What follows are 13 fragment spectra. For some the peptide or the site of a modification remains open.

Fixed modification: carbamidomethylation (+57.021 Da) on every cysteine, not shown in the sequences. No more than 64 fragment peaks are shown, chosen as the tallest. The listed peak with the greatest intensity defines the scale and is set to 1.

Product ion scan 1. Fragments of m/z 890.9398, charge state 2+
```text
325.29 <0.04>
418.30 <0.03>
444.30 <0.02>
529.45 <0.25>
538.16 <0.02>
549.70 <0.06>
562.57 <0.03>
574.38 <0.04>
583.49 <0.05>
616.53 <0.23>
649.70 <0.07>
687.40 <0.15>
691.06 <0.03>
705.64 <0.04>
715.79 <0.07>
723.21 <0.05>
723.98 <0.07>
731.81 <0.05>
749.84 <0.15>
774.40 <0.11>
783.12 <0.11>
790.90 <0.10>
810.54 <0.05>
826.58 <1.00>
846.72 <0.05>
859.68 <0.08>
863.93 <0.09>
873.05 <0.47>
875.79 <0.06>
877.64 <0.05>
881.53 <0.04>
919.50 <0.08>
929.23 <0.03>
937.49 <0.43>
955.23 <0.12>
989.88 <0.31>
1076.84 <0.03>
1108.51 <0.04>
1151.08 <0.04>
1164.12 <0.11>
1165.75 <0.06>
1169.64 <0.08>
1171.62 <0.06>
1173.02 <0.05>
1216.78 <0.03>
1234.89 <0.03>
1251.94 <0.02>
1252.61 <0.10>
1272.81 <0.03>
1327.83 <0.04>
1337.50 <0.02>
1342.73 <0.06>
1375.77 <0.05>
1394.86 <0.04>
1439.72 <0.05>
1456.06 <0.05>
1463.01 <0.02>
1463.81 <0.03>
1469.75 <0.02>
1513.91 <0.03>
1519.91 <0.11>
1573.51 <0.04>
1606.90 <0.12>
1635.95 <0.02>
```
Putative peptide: (+26.02)-SSSVGSSSSYPISPAVSR
Posterior probability: 0.85
Modifications: an acetaldehyde adduct on the N-terminus
Calculated mass: 1779.8639 Da
Protein: Plectin (PLEC, Q15149)
Marked peaks:
* 529.45 = y5
* 616.53 = y6
* 826.58 = y8
* 989.88 = y9
* 1076.84 = y10
* 1394.86 = y14
* 790.90 = y16++
* 444.30 = b5
* 1165.75 = b12
* 1252.61 = b13
* 1519.91 = b16
* 1606.90 = b17
* 687.40 = b8-H2O
* 774.40 = b9-H2O
* 937.49 = b10-H2O

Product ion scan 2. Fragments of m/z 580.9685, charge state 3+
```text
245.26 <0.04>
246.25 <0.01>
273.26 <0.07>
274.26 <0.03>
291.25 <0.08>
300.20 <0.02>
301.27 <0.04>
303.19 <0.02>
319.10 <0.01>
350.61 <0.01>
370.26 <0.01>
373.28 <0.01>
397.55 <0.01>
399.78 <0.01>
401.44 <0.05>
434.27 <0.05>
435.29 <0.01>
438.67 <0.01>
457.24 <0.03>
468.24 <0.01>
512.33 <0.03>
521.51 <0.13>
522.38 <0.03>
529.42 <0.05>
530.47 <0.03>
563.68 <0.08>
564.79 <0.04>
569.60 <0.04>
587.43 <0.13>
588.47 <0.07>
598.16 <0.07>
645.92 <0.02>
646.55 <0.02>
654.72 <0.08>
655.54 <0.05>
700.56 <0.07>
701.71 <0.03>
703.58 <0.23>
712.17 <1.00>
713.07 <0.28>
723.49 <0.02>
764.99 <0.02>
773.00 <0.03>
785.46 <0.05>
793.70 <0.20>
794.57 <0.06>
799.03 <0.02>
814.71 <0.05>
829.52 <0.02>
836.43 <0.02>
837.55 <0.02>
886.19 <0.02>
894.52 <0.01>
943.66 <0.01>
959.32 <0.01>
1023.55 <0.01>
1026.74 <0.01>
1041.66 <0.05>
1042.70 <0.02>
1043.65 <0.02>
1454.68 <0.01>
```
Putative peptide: (+42.01)-LYDLNHNEIGELIR
Posterior probability: 0.85
Modifications: acetylation on the N-terminus
Calculated mass: 1739.8842 Da
Protein: U5 small nuclear ribonucleoprotein 200 kDa helicase (SNRNP200, O75643)
Marked peaks:
* 401.44 = y3
* 587.43 = y5
* 700.56 = y6
* 829.52 = y7
* 943.66 = y8
* 654.72 = y11++
* 712.17 = y12++
* 793.70 = y13++
* 434.27 = b3
* 1041.66 = b8
* 521.51 = b8++
* 301.27 = b2-H2O
* 291.25 = a2
* 435.29 = b3 M+1
* 588.47 = y5 M+1
* 701.71 = y6 M+1
* 1042.70 = b8 M+1

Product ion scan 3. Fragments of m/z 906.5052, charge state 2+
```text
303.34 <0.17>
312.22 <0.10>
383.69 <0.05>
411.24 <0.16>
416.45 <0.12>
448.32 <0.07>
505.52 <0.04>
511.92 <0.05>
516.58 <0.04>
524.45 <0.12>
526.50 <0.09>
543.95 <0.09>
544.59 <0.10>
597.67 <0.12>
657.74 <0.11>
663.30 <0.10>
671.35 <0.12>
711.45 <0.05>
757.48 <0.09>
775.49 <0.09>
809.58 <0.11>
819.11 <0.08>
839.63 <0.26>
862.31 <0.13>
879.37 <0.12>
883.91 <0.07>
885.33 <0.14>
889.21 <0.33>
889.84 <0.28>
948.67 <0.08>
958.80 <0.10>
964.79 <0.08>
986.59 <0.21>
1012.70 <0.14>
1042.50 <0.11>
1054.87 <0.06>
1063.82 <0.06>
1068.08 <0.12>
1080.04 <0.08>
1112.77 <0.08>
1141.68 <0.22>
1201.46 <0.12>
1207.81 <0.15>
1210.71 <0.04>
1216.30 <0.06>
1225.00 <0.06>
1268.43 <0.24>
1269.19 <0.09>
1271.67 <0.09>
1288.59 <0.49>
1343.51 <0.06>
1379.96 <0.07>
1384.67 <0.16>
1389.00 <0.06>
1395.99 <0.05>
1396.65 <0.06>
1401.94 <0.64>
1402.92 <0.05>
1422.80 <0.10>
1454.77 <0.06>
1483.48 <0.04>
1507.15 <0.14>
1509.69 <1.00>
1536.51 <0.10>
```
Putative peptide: (+26.02)-NNGVLFENQLLQIGVK
Posterior probability: 0.90
Modifications: an acetaldehyde adduct on the N-terminus
Calculated mass: 1810.9941 Da
Protein: AP-2 complex subunit alpha-1 (AP2A1, O95782)
Marked peaks:
* 303.34 = y3
* 416.45 = y4
* 544.59 = y5
* 1012.70 = y9
* 1141.68 = y10
* 1288.59 = y11
* 1401.94 = y12
* 312.22 = b3
* 411.24 = b4
* 524.45 = b5
* 671.35 = b6
* 1042.50 = b9
* 1396.65 = b12
* 1509.69 = b13
* 526.50 = y5-H2O
* 1271.67 = y11-NH3
* 1402.92 = y12 M+1

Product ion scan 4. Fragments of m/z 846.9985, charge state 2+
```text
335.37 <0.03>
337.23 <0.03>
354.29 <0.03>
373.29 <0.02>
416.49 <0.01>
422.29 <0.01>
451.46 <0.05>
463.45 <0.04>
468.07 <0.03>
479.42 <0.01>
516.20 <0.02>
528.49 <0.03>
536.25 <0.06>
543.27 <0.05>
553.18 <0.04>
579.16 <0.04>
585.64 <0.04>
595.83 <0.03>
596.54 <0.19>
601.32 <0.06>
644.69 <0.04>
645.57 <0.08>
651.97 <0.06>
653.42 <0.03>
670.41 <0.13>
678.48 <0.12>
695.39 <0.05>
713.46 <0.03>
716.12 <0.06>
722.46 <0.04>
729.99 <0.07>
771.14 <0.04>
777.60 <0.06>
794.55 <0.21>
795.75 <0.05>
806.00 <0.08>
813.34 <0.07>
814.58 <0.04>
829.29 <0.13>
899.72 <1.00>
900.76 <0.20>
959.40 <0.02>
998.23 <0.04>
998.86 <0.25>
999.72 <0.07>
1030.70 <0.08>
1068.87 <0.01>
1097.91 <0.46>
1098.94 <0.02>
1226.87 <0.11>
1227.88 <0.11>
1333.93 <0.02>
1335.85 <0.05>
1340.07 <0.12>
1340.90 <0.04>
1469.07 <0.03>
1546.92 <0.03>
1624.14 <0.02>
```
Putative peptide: (+26.02)-QAQIEVVPSASALIIK
Posterior probability: 0.85
Modifications: an acetaldehyde adduct on the N-terminus
Calculated mass: 1691.9822 Da
Protein: Large ribosomal subunit protein uL11 (RPL12, P30050)
Marked peaks:
* 373.29 = y3
* 644.69 = y6
* 899.72 = y9
* 998.86 = y10
* 1097.91 = y11
* 1226.87 = y12
* 1340.07 = y13
* 670.41 = y13++
* 354.29 = b3
* 596.54 = b5
* 695.39 = b6
* 794.55 = b7
* 1546.92 = b15
* 337.23 = b3-NH3
* 678.48 = b6-NH3
* 777.60 = b7-NH3
* 900.76 = y9 M+1
* 999.72 = y10 M+1
* 1098.94 = y11 M+1
* 1340.90 = y13 M+1

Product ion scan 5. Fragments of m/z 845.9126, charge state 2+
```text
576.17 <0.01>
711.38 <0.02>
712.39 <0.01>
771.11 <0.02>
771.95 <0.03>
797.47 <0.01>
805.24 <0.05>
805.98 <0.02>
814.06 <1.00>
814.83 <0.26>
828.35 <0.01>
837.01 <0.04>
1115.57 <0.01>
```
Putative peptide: (+26.02)-ALSRQEM(+15.99)QEVQSSR
Posterior probability: 0.40
Marked peaks:
* 711.38 = b6
* 1115.57 = b9
* 837.01 = precursor-H2O++
* 712.39 = b6 M+1

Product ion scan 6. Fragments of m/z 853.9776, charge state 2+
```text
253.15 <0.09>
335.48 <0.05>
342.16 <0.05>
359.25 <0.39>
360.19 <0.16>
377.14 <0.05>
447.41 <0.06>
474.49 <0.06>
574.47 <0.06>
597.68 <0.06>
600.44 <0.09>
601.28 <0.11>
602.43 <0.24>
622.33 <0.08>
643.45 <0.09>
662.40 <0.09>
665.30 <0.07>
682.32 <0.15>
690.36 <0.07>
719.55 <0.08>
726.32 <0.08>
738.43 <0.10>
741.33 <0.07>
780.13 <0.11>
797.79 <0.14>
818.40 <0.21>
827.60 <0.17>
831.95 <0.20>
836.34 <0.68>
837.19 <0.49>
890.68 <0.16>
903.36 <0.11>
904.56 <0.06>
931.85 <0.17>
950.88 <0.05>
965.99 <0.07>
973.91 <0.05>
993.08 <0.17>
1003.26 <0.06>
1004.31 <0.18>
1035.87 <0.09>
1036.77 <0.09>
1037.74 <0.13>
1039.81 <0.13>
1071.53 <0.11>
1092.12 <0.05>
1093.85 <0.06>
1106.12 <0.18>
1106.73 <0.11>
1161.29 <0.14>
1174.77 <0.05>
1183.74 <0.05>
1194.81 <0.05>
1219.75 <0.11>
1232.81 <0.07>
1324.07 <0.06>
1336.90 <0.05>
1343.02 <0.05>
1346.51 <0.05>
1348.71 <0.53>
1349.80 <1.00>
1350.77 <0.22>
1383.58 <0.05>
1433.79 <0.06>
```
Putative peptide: unidentified

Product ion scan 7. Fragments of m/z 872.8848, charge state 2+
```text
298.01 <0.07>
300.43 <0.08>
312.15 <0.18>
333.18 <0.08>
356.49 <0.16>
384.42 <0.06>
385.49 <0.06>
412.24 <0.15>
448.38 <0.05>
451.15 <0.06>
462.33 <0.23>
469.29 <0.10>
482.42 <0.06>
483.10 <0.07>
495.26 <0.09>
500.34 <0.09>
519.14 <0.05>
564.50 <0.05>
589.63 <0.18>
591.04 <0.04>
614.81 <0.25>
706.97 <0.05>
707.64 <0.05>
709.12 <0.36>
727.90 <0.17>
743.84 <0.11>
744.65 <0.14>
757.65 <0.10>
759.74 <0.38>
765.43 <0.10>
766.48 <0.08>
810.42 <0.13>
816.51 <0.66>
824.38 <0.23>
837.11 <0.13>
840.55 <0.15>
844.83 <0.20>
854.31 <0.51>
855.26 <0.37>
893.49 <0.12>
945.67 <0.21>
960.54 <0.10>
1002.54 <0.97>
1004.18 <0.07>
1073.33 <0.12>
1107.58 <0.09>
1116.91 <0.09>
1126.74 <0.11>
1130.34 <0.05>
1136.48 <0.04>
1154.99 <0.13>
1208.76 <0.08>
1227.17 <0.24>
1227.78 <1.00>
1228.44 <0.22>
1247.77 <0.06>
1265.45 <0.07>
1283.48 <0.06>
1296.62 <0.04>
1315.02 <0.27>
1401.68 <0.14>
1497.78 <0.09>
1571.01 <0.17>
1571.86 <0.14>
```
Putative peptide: E(+14.02)EASSPGAGEGPAEEGTR
Posterior probability: 0.40
Competing matches: EE(+14.02)ASSPGAGEGPAEEGTR (prob. 0.40)
Protein: Protein FAM83H (FAM83H, Q6ZRV2)
Marked peaks (first sequence):
* 333.18 = y3
* 462.33 = y4
* 759.74 = y7
* 816.51 = y8
* 945.67 = y9
* 1002.54 = y10
* 1227.78 = y13
* 1401.68 = y15
* 1283.48 = b14
* 1571.01 = b17
* 1296.62 = y14-H2O
* 500.34 = b5-H2O
* 1136.48 = b13-H2O
* 1265.45 = b14-H2O
* 1571.86 = b17 M+1

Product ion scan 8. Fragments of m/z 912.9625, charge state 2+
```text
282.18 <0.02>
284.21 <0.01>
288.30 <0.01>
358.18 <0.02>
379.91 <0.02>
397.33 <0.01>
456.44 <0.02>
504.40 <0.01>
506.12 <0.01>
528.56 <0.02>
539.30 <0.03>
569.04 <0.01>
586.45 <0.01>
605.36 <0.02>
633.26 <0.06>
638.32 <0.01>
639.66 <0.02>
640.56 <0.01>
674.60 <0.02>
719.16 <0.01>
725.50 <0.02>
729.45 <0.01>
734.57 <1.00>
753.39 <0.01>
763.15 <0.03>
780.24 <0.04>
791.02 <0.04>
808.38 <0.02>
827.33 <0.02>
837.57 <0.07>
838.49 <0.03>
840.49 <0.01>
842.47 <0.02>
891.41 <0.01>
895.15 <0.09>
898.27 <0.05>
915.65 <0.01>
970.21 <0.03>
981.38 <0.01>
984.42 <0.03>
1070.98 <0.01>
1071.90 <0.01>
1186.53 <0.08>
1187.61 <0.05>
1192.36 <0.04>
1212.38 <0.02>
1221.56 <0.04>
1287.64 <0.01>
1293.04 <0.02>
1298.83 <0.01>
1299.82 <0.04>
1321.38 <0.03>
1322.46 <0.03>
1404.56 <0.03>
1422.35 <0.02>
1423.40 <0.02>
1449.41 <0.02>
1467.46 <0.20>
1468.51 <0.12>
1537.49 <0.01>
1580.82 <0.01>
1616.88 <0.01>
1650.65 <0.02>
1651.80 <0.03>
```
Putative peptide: (+26.02)-AFIPAIDSFGFETDLR
Posterior probability: 0.85
Modifications: an acetaldehyde adduct on the N-terminus
Calculated mass: 1823.9094 Da
Protein: 116 kDa U5 small nuclear ribonucleoprotein component (EFTUD2, Q15029)
Marked peaks:
* 633.26 = y5
* 780.24 = y6
* 837.57 = y7
* 984.42 = y8
* 1186.53 = y10
* 1467.46 = y13
* 734.57 = y13++
* 791.02 = y14++
* 358.18 = b3
* 1192.36 = b11
* 1321.38 = b12
* 1404.56 = b13-H2O
* 838.49 = y7 M+1
* 1187.61 = y10 M+1
* 1322.46 = b12 M+1
* 1468.51 = y13 M+1

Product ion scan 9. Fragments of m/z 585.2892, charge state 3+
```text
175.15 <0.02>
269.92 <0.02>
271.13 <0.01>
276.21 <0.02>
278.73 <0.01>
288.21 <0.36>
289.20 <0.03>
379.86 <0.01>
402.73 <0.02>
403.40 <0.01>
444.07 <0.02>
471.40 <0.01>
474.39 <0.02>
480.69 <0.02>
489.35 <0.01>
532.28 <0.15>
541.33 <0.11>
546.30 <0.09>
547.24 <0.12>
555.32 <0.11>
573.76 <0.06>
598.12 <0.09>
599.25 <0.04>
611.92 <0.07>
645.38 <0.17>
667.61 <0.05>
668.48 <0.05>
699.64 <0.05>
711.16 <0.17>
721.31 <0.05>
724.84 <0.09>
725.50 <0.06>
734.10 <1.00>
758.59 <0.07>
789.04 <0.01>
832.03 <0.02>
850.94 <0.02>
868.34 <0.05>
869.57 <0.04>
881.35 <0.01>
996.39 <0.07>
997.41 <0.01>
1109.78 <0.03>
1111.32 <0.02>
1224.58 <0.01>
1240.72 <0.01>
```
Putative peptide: DW(+31.99)SHYFKIIEDLR
Posterior probability: 0.90
Modifications: dioxidation on W2
Calculated mass: 1752.8471 Da
Protein: Keratin, type I cytoskeletal 18 (KRT18, P05783)
Marked peaks:
* 175.15 = y1
* 288.21 = y2
* 532.28 = y4
* 645.38 = y5
* 758.59 = y6
* 444.07 = y7++
* 711.16 = y11++
* 721.31 = b5
* 868.34 = b6
* 996.39 = b7
* 555.32 = b8++
* 611.92 = b9++
* 734.10 = b11++
* 546.30 = b8-H2O++
* 724.84 = b11-H2O++
* 547.24 = y12+++ or b8-NH3++
* 997.41 = b7 M+1

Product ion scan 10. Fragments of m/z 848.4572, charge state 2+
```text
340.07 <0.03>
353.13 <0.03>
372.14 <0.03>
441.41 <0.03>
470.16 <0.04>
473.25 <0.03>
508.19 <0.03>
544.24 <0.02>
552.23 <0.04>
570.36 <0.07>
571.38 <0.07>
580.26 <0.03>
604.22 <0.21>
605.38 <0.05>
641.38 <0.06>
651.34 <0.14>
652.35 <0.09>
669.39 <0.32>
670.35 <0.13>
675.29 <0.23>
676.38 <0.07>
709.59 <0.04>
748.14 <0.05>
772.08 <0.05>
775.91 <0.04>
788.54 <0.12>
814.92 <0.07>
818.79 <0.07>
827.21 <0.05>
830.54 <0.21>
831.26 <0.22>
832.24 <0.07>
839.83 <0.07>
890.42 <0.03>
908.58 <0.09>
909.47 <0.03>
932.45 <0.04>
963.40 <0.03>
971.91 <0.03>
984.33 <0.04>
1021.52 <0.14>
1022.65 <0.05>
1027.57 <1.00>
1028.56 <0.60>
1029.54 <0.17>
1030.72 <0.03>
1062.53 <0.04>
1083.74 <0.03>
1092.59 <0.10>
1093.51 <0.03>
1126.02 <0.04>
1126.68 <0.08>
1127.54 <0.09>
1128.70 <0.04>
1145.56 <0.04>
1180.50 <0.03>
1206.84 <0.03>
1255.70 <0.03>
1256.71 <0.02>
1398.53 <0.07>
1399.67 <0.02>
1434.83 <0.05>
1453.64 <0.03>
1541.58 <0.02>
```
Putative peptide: TPVE(+14.02)EVPAAIAPFQGR
Posterior probability: 0.35
Marked peaks:
* 604.22 = y5
* 675.29 = y6
* 788.54 = y7
* 1027.57 = y10
* 1126.68 = y11
* 1255.70 = y12
* 441.41 = b4
* 570.36 = b5
* 669.39 = b6
* 908.58 = b9
* 1021.52 = b10
* 1092.59 = b11
* 552.23 = b5-H2O
* 651.34 = b6-H2O
* 890.42 = b9-H2O
* 641.38 = a6
* 605.38 = y5 M+1
* 670.35 = b6 M+1
* 676.38 = y6 M+1
* 909.47 = b9 M+1
* 1022.65 = b10 M+1
* 1028.56 = y10 M+1
* 1093.51 = b11 M+1
* 1256.71 = y12 M+1

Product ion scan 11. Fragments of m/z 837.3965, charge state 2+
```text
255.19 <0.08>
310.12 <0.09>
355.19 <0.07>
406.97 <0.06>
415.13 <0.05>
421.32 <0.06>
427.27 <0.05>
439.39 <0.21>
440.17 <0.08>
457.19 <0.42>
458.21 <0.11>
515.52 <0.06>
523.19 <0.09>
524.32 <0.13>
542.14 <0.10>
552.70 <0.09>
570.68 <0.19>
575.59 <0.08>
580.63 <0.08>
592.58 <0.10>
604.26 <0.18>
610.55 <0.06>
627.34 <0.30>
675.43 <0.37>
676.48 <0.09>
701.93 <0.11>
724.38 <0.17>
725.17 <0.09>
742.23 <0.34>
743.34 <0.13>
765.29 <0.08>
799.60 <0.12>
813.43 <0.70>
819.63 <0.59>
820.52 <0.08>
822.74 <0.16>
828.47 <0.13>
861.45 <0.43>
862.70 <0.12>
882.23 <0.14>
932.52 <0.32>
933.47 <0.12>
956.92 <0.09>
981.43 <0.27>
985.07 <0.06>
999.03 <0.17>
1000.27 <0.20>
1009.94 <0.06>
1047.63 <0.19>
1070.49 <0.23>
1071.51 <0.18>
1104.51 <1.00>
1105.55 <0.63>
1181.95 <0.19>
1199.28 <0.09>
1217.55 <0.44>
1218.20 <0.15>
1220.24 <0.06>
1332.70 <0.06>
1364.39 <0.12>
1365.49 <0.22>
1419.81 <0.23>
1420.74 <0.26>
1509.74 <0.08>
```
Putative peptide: (+26.02)-IDSDLGDAWAFFYK
Posterior probability: 0.85
Modifications: an acetaldehyde adduct on the N-terminus
Calculated mass: 1672.7773 Da
Protein: Pre-mRNA-processing factor 6 (PRPF6, O94906)
Marked peaks:
* 310.12 = y2
* 604.26 = y4
* 675.43 = y5
* 861.45 = y6
* 932.52 = y7
* 1047.63 = y8
* 524.32 = y8++
* 1104.51 = y9
* 552.70 = y9++
* 1332.70 = y11
* 1419.81 = y12
* 255.19 = b2
* 627.34 = b6
* 742.23 = b7
* 813.43 = b8
* 1070.49 = b10
* 1364.39 = b12
* 515.52 = y8-H2O++
* 724.38 = b7-H2O
* 981.43 = b9-H2O
* 1509.74 = b13-H2O
* 542.14 = a5
* 457.19 = y3 or b4
* 1217.55 = y10 or b11
* 828.47 = precursor-H2O++
* 676.48 = y5 M+1
* 743.34 = b7 M+1
* 933.47 = y7 M+1
* 1071.51 = b10 M+1
* 1105.55 = y9 M+1
* 1420.74 = y12 M+1

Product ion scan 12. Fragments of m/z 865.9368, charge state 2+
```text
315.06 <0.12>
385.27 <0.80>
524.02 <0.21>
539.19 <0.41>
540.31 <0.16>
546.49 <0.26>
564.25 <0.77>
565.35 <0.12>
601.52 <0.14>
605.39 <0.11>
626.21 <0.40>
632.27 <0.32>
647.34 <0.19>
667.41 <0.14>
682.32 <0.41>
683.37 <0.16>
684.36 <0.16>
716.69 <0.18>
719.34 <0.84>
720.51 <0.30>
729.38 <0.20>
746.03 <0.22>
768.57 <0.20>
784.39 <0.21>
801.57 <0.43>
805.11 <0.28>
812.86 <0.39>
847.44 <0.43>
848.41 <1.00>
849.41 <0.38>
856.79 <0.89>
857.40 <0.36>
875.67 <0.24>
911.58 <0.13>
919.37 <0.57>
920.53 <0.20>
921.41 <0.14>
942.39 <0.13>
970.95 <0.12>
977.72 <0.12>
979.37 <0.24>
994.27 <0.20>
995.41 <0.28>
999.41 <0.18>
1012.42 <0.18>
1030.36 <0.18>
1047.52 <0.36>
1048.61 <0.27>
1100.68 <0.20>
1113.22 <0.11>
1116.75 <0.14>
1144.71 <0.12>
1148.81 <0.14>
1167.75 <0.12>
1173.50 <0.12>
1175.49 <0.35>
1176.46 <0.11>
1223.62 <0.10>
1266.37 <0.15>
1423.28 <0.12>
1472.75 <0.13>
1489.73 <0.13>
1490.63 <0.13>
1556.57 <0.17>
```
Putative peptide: no reliable match

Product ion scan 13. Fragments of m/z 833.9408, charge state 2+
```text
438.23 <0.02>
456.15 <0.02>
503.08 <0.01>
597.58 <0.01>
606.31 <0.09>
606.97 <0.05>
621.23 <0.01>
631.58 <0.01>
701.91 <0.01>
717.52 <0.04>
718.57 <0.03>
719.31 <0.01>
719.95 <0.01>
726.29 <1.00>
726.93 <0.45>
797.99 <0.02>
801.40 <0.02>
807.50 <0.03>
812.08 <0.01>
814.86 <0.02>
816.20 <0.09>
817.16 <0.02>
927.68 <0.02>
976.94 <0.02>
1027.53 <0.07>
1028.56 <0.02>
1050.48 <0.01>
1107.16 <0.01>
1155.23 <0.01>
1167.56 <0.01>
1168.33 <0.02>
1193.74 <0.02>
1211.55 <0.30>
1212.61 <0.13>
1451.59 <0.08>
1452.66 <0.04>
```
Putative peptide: SQPE(+14.02)PSPVLSQLSQR
Posterior probability: 0.40
Marked peaks:
* 1027.53 = y9
* 1211.55 = y11
* 606.31 = y11++
* 1451.59 = y13
* 726.29 = y13++
* 717.52 = y13-H2O++
* 438.23 = b4-H2O
* 1028.56 = y9 M+1
* 1212.61 = y11 M+1
* 1452.66 = y13 M+1

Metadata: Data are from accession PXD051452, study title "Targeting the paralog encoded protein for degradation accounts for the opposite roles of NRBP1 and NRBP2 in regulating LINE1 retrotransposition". The sample analysed here came from Homo sapiens. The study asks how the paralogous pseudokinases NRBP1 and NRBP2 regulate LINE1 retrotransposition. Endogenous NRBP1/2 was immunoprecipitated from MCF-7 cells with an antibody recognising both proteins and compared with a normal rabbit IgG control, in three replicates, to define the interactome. The protease used was trypsin. Fragment tolerance: 0.5 m/z.